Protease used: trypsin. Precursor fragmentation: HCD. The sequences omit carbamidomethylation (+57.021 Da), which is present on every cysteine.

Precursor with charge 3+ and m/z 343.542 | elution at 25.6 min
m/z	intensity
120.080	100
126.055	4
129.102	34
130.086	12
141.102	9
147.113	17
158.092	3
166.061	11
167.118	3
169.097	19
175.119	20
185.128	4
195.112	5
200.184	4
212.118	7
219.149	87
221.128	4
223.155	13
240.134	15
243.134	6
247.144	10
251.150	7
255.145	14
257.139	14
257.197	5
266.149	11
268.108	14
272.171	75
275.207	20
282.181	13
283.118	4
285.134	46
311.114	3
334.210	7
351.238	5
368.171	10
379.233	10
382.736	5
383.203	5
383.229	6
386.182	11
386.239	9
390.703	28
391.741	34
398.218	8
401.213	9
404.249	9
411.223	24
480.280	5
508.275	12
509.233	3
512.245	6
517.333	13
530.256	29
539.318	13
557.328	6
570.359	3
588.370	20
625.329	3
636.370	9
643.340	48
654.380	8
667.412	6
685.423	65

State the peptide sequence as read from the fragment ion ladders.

The precursor ion at m/z 343.542 carries charge 3+, so its neutral mass is 1027.604 Da.

Series: y; read from: C-terminus; start: water plus a proton (19.018):
y1 147.113: +128.095 = K
y2 275.207: +128.094 = K
y3 404.249: +129.042 = E
y4 517.333: +113.084 = L/I
y5 588.370: +71.037 = A
y6 685.423: +97.053 = P
Spacing between the final y ion and MH+: 343.19 = a gap, left open

The steps fix [343.19]PALEKK, where a mass stands for residues that they leave open. Leu and Ile weigh the same, so both are written L.

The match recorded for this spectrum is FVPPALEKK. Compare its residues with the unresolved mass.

FVP accounts for the 343.19 gap (calc. 343.190).
Total: 1027.607 Da calculated, 1027.604 Da from the precursor.

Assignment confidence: 99%
Peak identities: 120.080 imm F | 129.102 y1-H2O | 130.086 y1-NH3 | 141.102 PA-CO internal | 147.113 y1 | 167.118 PP-CO internal | 169.097 PA internal | 185.128 AL internal | 195.112 PP internal | 219.149 a2 | 243.134 LE internal | 247.144 b2 | 257.197 y2-H2O | 266.149 PPA internal | 275.207 y2 | 282.181 PAL internal | 334.210 y6-H2O++ | 379.233 PPAL internal | 382.736 y7-H2O++ | 383.229 y7-NH3++ | 386.239 y3-H2O | 391.741 y7++ | 404.249 y3 | 411.223 PALE internal | 508.275 PPALE internal | 517.333 y4 | 539.318 PALEK internal | 570.359 y5-H2O | 588.370 y5 | 636.370 PPALEK internal | 667.412 y6-H2O | 685.423 y6